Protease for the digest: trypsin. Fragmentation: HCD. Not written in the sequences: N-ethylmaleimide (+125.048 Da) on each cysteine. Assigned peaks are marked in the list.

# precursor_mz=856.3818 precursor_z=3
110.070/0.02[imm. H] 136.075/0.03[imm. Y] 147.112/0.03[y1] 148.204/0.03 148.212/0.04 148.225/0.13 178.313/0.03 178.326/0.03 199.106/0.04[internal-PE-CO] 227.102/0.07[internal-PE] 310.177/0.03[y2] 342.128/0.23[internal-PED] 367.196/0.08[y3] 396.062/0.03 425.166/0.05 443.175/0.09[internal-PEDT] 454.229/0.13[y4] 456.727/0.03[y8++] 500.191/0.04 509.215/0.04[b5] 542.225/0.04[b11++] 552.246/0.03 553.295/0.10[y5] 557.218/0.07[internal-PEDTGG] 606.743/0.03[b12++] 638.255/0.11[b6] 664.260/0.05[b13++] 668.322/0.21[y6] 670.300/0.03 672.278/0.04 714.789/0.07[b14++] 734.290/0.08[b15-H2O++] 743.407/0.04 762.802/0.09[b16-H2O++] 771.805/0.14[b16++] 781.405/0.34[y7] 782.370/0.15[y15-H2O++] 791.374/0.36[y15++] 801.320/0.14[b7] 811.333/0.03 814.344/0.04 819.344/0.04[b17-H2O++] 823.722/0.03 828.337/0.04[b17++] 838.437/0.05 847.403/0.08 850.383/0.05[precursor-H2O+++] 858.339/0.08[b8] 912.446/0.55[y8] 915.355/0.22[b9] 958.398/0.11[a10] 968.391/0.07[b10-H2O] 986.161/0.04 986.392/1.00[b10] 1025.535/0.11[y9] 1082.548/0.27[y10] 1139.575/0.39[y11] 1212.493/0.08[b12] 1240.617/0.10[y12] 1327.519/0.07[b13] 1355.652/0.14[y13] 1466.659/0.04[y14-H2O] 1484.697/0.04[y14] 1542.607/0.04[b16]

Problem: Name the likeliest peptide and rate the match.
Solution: DAQGHEYGGAPEDTGGLMLDVSGYK, almost certain

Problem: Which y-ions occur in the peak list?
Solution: y1, y2, y3, y4, y5, y6, y7, y8, y9, y10, y11, y12, y13, y14 and y15.

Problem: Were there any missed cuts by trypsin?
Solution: No missed sites.